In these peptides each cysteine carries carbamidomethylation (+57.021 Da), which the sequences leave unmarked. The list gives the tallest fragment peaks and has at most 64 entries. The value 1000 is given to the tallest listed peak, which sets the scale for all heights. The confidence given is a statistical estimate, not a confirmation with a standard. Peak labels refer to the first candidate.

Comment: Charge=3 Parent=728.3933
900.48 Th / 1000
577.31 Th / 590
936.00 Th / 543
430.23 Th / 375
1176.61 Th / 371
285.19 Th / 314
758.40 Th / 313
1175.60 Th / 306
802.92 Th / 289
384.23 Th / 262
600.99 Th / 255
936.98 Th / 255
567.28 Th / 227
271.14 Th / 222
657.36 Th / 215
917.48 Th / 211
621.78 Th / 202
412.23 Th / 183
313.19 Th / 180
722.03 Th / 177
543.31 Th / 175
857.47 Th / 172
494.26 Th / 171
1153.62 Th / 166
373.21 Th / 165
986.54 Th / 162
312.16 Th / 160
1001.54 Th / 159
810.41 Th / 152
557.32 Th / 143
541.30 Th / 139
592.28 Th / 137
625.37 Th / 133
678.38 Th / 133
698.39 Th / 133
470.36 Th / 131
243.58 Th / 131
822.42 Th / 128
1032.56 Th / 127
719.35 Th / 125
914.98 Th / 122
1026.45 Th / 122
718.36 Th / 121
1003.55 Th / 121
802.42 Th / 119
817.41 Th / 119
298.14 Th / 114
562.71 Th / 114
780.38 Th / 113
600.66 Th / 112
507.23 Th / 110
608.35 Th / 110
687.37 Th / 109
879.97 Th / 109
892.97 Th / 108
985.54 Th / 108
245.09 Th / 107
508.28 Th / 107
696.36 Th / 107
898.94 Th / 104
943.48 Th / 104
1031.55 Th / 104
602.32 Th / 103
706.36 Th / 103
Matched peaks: [(373.21, "y3"), (430.23, "y4"), (543.31, "y5"), (657.36, "y6"), (758.40, "y7"), (857.47, "y8"), (985.54, "y9"), (1153.62, "y11"), (577.31, "y11^2+"), (802.42, "y15^2+"), (900.48, "y17^2+"), (936.00, "y18^2+"), (313.19, "b4"), (384.23, "b5"), (917.48, "b10"), (285.19, "a4")]
Interpretation: AGAIAPVDVTIPAQVTNLGPEK with a sodium ion in place of a proton (+21.982 Da); the site is not settled
Confidence: 90%
Measured neutral mass: 2182.158 Da

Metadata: Sampled organism(s): Adineta vaga. Sample details: material: whole animal soluble protein extract. Enzyme: trypsin. Mass spectrometer used: timsTOF Pro.